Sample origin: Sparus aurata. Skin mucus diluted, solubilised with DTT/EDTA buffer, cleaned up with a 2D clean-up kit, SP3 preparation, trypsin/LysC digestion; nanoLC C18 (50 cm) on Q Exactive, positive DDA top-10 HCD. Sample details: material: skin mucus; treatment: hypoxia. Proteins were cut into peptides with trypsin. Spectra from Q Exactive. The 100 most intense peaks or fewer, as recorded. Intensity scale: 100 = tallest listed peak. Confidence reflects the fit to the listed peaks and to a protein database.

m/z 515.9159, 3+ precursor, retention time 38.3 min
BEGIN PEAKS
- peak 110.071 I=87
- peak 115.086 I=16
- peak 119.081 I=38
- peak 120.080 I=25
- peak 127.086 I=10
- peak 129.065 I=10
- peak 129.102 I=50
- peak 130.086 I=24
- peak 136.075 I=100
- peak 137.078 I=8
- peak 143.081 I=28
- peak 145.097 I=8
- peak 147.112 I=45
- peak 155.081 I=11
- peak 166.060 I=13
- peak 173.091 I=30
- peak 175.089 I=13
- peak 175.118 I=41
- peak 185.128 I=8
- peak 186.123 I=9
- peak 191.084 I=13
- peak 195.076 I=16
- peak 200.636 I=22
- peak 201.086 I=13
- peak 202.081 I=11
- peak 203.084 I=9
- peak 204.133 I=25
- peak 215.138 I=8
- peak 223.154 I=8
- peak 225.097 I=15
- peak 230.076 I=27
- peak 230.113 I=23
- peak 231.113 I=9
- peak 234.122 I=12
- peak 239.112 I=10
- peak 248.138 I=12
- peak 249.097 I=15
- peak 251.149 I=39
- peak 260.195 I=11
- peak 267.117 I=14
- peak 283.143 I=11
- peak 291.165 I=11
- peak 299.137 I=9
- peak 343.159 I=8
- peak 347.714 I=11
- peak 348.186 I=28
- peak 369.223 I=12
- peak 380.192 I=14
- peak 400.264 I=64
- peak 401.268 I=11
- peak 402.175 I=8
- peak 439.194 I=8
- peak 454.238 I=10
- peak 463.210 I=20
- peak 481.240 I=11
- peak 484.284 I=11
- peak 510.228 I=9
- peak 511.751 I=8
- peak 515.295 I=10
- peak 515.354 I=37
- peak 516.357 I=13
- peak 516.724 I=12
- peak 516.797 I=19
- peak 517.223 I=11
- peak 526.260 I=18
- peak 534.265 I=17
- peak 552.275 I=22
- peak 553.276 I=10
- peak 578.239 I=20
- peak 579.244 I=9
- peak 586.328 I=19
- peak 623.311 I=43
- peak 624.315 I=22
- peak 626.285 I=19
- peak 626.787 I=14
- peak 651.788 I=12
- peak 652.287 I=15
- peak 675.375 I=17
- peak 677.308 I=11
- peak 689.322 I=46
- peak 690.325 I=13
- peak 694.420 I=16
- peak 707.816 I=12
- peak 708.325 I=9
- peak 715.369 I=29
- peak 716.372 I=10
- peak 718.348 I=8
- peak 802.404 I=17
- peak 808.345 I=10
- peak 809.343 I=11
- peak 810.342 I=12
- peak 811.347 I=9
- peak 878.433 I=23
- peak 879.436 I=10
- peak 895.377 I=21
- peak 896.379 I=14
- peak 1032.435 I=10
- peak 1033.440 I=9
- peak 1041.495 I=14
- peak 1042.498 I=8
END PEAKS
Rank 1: TQQFYYEADPKR 0.99
Modified residues: none; Monoisotopic mass: 1544.7260 Da; Matched intensity: 23%; Backbone bonds with an ion: 7 of 11; Taxon: Sparus aurata; Observed mass: 1544.726 Da; Stretches of unproven order: T1-Q2, Q3-F4, A8-D9, P10-K11
Fragment annotation:
  120.080 Imm-F
  136.075 Imm-Y
  137.078 Imm-Y iso1
  175.118 y_1
  200.636 y_3++
  230.113 b_2
  400.264 y_3
  401.268 y_3 iso1
  439.194 int(QFY)
  586.328 y_5
  677.308 b_11-H2O++
  715.369 y_6
  716.372 y_6 iso1
  878.433 y_7
  879.436 y_7 iso1
  1041.495 y_8
  1042.498 y_8 iso1
Likely interfering peptide: LHETAAMAAQHSMVDDGSGK/4 at m/z 514.74, with y_1 147.112, y_2 204.133, b_2 251.149, y_3 291.165, y_4 348.186, b_3 380.192, y_5 463.210, b_4 481.240, b_5 552.275, y_6 578.239, b_6 623.311, y_8 808.345, y_9 895.377, y_10 1032.435